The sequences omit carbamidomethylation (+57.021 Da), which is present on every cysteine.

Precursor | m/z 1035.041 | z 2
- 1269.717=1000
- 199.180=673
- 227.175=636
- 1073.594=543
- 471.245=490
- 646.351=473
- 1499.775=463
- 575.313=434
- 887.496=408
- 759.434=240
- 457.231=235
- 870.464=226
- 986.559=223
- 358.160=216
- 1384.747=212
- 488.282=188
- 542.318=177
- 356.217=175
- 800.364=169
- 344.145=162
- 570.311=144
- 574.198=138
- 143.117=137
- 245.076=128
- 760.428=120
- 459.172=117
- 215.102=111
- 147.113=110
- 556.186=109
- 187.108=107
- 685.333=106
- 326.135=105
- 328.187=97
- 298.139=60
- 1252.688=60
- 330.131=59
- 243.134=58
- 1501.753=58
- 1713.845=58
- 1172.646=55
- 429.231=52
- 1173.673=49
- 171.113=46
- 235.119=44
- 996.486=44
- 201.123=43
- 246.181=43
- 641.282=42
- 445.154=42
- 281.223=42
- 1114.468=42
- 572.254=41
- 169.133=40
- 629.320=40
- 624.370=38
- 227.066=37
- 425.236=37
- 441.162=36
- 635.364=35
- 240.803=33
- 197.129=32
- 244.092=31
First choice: LLEDVDDPVSVQLASNQVK (prob. 99%)
Formula: C89H149N23O33; Calculated mass: 2068.0688 Da; Explained intensity: 87%; Backbone bonds with an ion: 15 of 18; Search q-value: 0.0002; Precursor neutral mass: 2068.067 Da; Stretches of unproven order: P8-V9, N16-Q17
Fragment ions: 147.113: y1, 169.133: internal-PV-CO, 187.108: internal-VS, 197.129: internal-PV, 199.180: a2, 215.102: internal-DV, 227.066: internal-ED-H2O, 227.175: b2, 243.134: internal-LE, 245.076: internal-ED, 246.181: y2, 326.135: internal-EDV-H2O, 330.131: internal-DVD, 344.145: internal-EDV, 356.217: b3, 358.160: internal-LED, 445.154: internal-DVDD, 457.231: internal-LEDV, 459.172: internal-EDVD, 471.245: b4, 488.282: y4, 542.318: a5, 570.311: b5, 575.313: y5, 624.370: internal-PVSVQL, 629.320: y6-NH3, 635.364: y12²⁺, 646.351: y6, 685.333: b6, 759.434: y7, 800.364: b7, 870.464: y8-NH3, 887.496: y8, 986.559: y9, 996.486: b9, 1073.594: y10, 1252.688: y12-NH3, 1269.717: y12, 1384.747: y13, 1499.775: y14, 1713.845: y16

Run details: Proteolytic enzyme: trypsin. Measured on Q Exactive HF (HCD).